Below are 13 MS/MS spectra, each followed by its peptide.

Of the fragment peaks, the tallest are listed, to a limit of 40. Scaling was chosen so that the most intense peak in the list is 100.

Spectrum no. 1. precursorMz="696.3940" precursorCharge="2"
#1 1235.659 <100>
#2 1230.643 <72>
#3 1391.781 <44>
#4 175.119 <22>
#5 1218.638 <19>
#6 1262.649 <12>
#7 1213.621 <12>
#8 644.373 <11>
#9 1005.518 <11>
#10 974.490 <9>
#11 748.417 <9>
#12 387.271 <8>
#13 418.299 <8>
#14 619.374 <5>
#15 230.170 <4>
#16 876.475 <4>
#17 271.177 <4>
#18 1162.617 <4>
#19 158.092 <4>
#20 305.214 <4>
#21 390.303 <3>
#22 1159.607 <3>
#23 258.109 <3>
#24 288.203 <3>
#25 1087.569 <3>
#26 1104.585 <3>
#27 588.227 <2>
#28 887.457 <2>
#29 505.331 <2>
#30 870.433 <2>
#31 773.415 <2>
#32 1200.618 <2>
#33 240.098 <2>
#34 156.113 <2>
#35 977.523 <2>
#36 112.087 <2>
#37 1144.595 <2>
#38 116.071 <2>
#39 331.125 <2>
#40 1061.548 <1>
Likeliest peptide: [TMTpro]-LSNEQEVLR
Confidence in the match: high, 99%
Mods: a TMTpro tag on the N-terminus; Order not shown by the fragments: none
What each peak is:
- 1391.781: p
- 175.119: y1
- 644.373: y5
- 1005.518: b6
- 974.490: y8
- 748.417: b4
- 387.271: y3
- 418.299: b1
- 619.374: b3
- 876.475: b5
- 271.177: y2-17
- 158.092: y1-17
- 305.214: tag ion
- 390.303: a1
- 288.203: y2
- 1087.569: b7-17
- 1104.585: b7
- 887.457: y7
- 505.331: b2
- 870.433: y7-17
- 773.415: y6
- 977.523: a6
- 112.087: Imm-R-17
- 331.125: int(SNE)

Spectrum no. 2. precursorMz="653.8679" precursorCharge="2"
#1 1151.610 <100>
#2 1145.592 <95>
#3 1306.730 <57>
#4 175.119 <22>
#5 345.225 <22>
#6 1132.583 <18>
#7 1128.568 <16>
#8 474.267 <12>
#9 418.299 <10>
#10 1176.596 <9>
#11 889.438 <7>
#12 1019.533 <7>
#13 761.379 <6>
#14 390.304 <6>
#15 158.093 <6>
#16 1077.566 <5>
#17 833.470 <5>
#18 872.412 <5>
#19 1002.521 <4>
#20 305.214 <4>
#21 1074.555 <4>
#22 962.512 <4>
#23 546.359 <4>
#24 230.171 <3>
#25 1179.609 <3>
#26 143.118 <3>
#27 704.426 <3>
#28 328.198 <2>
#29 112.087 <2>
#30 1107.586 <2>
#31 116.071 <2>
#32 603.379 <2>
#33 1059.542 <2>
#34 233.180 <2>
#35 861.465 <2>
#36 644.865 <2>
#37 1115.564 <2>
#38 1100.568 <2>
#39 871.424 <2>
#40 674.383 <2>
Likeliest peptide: [TMTpro]-IQGTEEGIR
Confidence in the match: high, 99%
Mods: a TMTpro tag on the N-terminus; Order not shown by the fragments: none
What each peak is:
- 1306.730: p
- 175.119: y1
- 345.225: y3
- 474.267: y4
- 418.299: b1
- 889.438: y8
- 1019.533: b7
- 761.379: y7
- 390.304: a1
- 158.093: y1-17
- 833.470: b5
- 872.412: y8-17
- 305.214: tag ion
- 962.512: b6
- 546.359: b2
- 704.426: b4
- 328.198: y3-17
- 112.087: Imm-R-17
- 603.379: b3
- 644.865: p-18(2+)
- 871.424: y8-18

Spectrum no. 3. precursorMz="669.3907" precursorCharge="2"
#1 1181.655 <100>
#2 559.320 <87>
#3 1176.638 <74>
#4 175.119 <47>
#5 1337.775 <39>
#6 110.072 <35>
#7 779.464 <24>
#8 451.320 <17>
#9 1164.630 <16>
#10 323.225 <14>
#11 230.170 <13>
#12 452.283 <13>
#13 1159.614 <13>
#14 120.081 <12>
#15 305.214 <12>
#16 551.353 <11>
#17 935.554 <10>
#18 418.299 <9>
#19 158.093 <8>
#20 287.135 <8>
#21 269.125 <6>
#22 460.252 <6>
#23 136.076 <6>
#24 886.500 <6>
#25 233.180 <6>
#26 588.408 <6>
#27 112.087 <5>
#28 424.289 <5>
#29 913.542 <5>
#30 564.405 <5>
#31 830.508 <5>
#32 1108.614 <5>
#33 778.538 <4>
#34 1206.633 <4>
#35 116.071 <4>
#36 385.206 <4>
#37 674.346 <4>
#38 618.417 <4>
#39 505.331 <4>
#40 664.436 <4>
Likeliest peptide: [TMTpro]-FVIDVGVER
Confidence in the match: high, 99%
Mods: a TMTpro tag on the N-terminus; Order not shown by the fragments: V7-E8
What each peak is:
- 559.320: y5
- 175.119: y1
- 1337.775: p
- 779.464: b4
- 452.283: b1
- 120.081: Imm-F
- 305.214: tag ion
- 551.353: b2
- 935.554: b6
- 158.093: y1-17
- 287.135: y2-17
- 460.252: y4
- 886.500: y8
- 112.087: Imm-R-17
- 424.289: a1
- 385.206: int(IDVG)
- 674.346: y6
- 664.436: b3

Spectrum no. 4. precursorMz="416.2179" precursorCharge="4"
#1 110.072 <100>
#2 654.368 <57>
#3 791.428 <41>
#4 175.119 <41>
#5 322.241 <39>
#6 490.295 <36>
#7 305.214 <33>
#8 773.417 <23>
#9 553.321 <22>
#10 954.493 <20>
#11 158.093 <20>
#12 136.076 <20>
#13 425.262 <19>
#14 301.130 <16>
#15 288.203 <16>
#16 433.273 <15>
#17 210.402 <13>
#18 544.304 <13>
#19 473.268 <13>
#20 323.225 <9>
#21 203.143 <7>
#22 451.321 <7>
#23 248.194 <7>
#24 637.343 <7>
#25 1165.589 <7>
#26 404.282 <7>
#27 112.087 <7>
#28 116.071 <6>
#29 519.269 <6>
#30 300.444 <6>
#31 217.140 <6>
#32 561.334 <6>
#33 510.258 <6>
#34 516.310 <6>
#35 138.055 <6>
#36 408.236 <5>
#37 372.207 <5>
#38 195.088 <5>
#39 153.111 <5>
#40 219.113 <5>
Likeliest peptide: [TMTpro]-QGAM[Oxidation]YHTQHLR
Confidence in the match: high, 99%
Mods: a TMTpro tag on the N-terminus and oxidation on M4; Order not shown by the fragments: none
What each peak is:
- 110.072: Imm-H
- 654.368: y5
- 791.428: y6
- 175.119: y1
- 490.295: b2
- 305.214: tag ion
- 773.417: y6-18
- 553.321: y4
- 954.493: y7
- 158.093: y1-17
- 136.076: Imm-Y
- 425.262: y3
- 301.130: int(YH)
- 288.203: y2
- 433.273: b1
- 544.304: b3-17
- 473.268: b2-17
- 637.343: y5-17
- 1165.589: y10-64
- 112.087: Imm-R-17
- 561.334: b3
- 408.236: y3-17

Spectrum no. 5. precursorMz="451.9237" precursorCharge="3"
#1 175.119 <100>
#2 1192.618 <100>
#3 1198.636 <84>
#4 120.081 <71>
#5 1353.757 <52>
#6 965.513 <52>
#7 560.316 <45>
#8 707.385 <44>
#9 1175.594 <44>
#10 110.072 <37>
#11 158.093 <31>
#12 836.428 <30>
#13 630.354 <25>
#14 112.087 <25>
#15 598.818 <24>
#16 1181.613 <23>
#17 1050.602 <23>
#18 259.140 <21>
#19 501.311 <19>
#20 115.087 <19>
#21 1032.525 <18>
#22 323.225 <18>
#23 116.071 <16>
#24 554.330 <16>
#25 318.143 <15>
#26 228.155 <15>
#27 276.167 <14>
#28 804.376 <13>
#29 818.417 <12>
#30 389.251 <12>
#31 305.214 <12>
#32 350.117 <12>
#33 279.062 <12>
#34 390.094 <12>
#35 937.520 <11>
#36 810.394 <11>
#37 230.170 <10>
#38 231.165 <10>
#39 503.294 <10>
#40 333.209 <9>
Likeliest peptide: [TMTpro]-GREFGNLTR
Confidence in the match: high, 99%
Mods: a TMTpro tag on the N-terminus; Order not shown by the fragments: G1-R2
What each peak is:
- 175.119: y1
- 120.081: Imm-F
- 1353.757: p
- 965.513: b6
- 560.316: y5
- 707.385: y6
- 158.093: y1-17
- 836.428: y7
- 630.354: b3-17
- 112.087: Imm-R-17
- 259.140: y2-17
- 501.311: b2-17
- 276.167: y2
- 818.417: y7-18
- 389.251: y3
- 305.214: tag ion
- 937.520: a6
- 503.294: y4

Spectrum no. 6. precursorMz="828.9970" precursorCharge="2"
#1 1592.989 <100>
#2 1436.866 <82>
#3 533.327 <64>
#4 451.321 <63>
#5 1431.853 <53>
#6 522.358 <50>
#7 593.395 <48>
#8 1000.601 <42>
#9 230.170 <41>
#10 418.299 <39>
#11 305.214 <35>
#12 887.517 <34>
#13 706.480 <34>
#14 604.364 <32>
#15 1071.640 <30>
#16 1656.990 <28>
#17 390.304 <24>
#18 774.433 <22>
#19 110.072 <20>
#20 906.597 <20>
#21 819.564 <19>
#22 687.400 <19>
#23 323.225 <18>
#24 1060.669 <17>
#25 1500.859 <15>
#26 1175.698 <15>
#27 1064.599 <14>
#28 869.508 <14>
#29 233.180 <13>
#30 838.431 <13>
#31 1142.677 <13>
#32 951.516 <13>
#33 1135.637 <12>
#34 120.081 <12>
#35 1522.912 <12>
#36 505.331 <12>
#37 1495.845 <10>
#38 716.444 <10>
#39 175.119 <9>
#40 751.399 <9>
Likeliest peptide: [TMTpro]-LDAM[Oxidation]SLLAAK[TMTpro]
Confidence in the match: high, 99%
Mods: a TMTpro tag on the N-terminus, oxidation on M4 and a TMTpro tag on K10; Order not shown by the fragments: none
What each peak is:
- 533.327: b2
- 451.321: y1
- 522.358: y2
- 593.395: y3
- 1000.601: b7-64
- 418.299: b1
- 305.214: tag ion
- 887.517: b6-64
- 706.480: y4
- 604.364: b3
- 1071.640: b8-64
- 1656.990: p
- 390.304: a1
- 774.433: b5-64
- 906.597: y6
- 819.564: y5
- 687.400: b4-64
- 1060.669: y8-64
- 1175.698: y9-64
- 1064.599: b7
- 838.431: b5
- 1142.677: b9-64
- 951.516: b6
- 1135.637: b8
- 505.331: a2
- 751.399: b4

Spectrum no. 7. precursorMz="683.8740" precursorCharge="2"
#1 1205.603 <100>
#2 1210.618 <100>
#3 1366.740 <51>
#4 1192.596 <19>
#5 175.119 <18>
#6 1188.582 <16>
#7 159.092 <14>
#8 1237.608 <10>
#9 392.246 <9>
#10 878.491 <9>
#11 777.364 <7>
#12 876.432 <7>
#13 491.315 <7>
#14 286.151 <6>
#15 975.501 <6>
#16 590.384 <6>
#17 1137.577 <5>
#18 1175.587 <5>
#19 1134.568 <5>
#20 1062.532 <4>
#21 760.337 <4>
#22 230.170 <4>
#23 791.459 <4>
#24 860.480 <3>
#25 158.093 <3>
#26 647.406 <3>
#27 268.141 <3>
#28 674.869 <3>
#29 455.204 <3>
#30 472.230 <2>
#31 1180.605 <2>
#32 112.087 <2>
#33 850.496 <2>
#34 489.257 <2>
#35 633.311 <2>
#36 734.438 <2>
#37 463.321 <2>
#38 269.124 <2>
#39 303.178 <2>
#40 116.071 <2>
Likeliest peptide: [TMTpro]-SVVGSGSWQR
Confidence in the match: high, 99%
Mods: a TMTpro tag on the N-terminus; Order not shown by the fragments: none
What each peak is:
- 1366.740: p
- 175.119: y1
- 159.092: Imm-W
- 392.246: b1
- 878.491: b7
- 777.364: y7
- 876.432: y8
- 491.315: b2
- 286.151: y2-17
- 975.501: y9
- 590.384: b3
- 760.337: y7-17
- 791.459: b6
- 860.480: b7-18
- 158.093: y1-17
- 647.406: b4
- 674.869: p-18(2+)
- 472.230: y3-17
- 112.087: Imm-R-17
- 850.496: a7
- 489.257: y3
- 633.311: y5
- 734.438: b5
- 463.321: a2
- 303.178: y2

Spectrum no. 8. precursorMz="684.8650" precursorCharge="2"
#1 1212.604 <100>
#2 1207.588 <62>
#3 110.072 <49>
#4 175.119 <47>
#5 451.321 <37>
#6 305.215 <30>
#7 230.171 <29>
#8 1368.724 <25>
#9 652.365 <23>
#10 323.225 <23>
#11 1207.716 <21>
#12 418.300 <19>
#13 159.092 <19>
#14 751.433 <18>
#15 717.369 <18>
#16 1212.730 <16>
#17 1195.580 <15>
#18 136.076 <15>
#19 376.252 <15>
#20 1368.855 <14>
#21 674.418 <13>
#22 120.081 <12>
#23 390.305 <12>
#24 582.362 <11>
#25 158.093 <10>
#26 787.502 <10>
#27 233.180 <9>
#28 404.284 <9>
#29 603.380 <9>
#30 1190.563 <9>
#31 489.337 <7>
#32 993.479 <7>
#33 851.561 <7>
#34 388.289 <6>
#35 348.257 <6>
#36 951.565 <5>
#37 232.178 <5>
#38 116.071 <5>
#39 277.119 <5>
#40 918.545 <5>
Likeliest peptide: [TMTpro]-AFEVWQER
Confidence in the match: fairly high, 95%
Mods: a TMTpro tag on the N-terminus; Order not shown by the fragments: F2-E3, W5-E7
What each peak is:
- 175.119: y1
- 305.215: tag ion
- 1368.724: p
- 652.365: b3
- 159.092: Imm-W
- 751.433: b4
- 717.369: y5
- 376.252: b1
- 120.081: Imm-F
- 158.093: y1-17
- 993.479: y7
- 348.257: a1

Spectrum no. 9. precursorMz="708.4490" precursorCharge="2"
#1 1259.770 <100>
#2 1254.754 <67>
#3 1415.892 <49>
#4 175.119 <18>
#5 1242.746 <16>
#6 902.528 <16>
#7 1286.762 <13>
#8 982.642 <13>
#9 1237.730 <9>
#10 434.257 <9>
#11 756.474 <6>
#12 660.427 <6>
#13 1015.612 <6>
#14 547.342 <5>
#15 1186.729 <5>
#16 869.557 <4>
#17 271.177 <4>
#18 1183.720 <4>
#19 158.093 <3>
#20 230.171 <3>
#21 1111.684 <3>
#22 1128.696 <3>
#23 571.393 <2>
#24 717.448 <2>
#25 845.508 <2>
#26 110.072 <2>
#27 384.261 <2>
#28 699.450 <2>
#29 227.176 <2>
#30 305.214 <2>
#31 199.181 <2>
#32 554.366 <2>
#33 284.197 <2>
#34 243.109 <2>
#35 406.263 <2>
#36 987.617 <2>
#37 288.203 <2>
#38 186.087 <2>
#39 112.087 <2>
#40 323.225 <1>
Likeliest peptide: [TMTpro]-ELLGQGLLLR
Confidence in the match: high, 99%
Mods: a TMTpro tag on the N-terminus; Order not shown by the fragments: none
What each peak is:
- 1415.892: p
- 175.119: y1
- 902.528: b6
- 982.642: y9
- 434.257: b1
- 756.474: y7
- 660.427: b3
- 1015.612: b7
- 547.342: b2
- 869.557: y8
- 271.177: y2-17
- 158.093: y1-17
- 1128.696: b8
- 571.393: y5
- 717.448: b4
- 845.508: b5
- 384.261: y3-17
- 699.450: y6
- 305.214: tag ion
- 554.366: y5-17
- 284.197: int(LLG)
- 243.109: int(GQG)
- 406.263: a1
- 987.617: a7
- 288.203: y2
- 112.087: Imm-R-17

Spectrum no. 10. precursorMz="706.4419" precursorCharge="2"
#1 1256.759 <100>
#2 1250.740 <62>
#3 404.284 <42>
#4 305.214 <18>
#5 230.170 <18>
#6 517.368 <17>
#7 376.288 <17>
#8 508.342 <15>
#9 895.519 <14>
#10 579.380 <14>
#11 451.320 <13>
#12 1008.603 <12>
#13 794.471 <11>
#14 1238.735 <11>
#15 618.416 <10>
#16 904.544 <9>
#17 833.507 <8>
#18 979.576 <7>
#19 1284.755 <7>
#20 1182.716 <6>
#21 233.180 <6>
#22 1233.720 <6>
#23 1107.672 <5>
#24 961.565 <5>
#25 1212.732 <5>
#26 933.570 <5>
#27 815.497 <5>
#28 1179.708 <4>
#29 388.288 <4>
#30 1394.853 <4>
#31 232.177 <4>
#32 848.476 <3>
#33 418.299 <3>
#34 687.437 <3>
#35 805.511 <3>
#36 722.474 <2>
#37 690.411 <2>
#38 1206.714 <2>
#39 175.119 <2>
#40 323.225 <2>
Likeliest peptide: [TMTpro]-VITSQAGK[TMTpro]
Confidence in the match: high, 99%
Mods: a TMTpro tag on the N-terminus and a TMTpro tag on K8; Order not shown by the fragments: S4-Q5
What each peak is:
- 404.284: b1
- 305.214: tag ion
- 517.368: b2
- 376.288: a1
- 508.342: y2
- 895.519: y6
- 579.380: y3
- 451.320: y1
- 1008.603: y7
- 794.471: y5
- 618.416: b3
- 904.544: b6
- 833.507: b5
- 961.565: b7
- 933.570: a7
- 815.497: b5-18
- 687.437: b4-18
- 805.511: a5
- 690.411: y4-17

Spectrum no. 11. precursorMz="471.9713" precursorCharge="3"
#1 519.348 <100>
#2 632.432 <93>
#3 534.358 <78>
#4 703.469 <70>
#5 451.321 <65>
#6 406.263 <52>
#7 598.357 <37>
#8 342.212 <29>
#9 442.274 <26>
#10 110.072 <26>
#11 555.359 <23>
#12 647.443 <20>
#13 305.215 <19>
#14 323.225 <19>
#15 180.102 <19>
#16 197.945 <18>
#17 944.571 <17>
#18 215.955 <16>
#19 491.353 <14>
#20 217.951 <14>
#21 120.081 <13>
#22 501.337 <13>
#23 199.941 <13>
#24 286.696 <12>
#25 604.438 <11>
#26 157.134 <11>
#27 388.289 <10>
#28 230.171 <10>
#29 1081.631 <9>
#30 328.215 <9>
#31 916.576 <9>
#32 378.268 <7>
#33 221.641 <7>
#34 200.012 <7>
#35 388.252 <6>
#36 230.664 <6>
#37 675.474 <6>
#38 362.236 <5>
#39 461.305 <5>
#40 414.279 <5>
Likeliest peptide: [TMTpro]-TILALM[Oxidation]K[TMTpro]
Confidence in the match: high, 99%
Mods: a TMTpro tag on the N-terminus, oxidation on M6 and a TMTpro tag on K7; Order not shown by the fragments: none
What each peak is:
- 519.348: b2
- 632.432: b3
- 534.358: y2-64
- 703.469: b4
- 451.321: y1
- 406.263: b1
- 598.357: y2
- 647.443: y3-64
- 305.215: tag ion
- 491.353: a2
- 501.337: b2-18
- 604.438: a3
- 378.268: a1
- 675.474: a4

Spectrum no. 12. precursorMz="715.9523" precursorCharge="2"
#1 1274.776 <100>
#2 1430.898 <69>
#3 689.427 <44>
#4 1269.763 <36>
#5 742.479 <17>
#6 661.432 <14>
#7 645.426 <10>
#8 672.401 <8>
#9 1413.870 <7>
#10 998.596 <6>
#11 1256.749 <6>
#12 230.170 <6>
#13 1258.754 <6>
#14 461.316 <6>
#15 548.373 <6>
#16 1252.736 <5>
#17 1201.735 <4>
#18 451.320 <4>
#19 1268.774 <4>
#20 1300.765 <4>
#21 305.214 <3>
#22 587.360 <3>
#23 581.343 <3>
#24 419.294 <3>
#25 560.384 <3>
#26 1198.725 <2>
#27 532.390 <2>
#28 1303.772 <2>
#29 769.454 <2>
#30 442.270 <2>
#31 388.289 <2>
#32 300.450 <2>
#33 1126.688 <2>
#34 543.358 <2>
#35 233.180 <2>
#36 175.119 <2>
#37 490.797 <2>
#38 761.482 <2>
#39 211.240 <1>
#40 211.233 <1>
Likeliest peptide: [TMTpro]-RVEPPPK[TMTpro]
Confidence in the match: high, 99%
Mods: a TMTpro tag on the N-terminus and a TMTpro tag on K7; Order not shown by the fragments: none
What each peak is:
- 1430.898: p
- 689.427: b3
- 742.479: y4
- 661.432: a3
- 645.426: y3
- 672.401: b3-17
- 461.316: b1
- 548.373: y2
- 451.320: y1
- 305.214: tag ion
- 560.384: b2
- 532.390: a2
- 769.454: b4-17
- 442.270: b5(2+)
- 543.358: b2-17
- 490.797: b6(2+)

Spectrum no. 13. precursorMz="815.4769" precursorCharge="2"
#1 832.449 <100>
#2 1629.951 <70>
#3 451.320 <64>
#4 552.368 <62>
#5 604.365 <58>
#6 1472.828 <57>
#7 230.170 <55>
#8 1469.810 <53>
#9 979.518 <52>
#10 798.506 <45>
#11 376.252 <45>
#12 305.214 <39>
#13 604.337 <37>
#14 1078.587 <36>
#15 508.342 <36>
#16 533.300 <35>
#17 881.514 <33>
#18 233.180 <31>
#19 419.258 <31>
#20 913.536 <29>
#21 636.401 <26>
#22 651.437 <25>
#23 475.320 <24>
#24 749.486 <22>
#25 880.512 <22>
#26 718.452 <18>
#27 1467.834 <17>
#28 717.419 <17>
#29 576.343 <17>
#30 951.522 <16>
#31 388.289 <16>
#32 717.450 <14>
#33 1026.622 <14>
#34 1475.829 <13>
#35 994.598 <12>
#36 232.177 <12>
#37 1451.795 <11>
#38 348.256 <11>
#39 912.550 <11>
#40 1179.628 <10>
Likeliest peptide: [TMTpro]-NNALDFVTK[TMTpro]
Confidence in the match: high, 99%
Mods: a TMTpro tag on the N-terminus and a TMTpro tag on K9; Order not shown by the fragments: none
What each peak is:
- 832.449: b5
- 1629.951: p
- 451.320: y1
- 552.368: y2
- 979.518: b6
- 798.506: y4
- 305.214: tag ion
- 604.337: b3
- 1078.587: b7
- 533.300: b2
- 419.258: b1
- 913.536: y5
- 651.437: y3
- 717.419: b4
- 576.343: a3
- 951.522: a6
- 1026.622: y6
- 1179.628: b8

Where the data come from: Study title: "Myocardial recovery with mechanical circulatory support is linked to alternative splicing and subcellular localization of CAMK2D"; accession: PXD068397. Sampled organism(s): Homo sapiens. The study seeks molecular signatures of myocardial recovery (reverse remodeling) after left ventricular assist device support in heart failure. Paired pre- and post-LVAD myocardial samples from responders and non-responders, plus non-failing control hearts, were profiled by RNA-seq and TMT proteomics and phosphoproteomics, with follow-up in rodent cardiomyocytes and engineered heart tissues. The proteins were cleaved with trypsin. The experiment used Q Exactive HF-X as its mass spectrometer. Charge deconvolution was applied to those fragments whose charge was readable.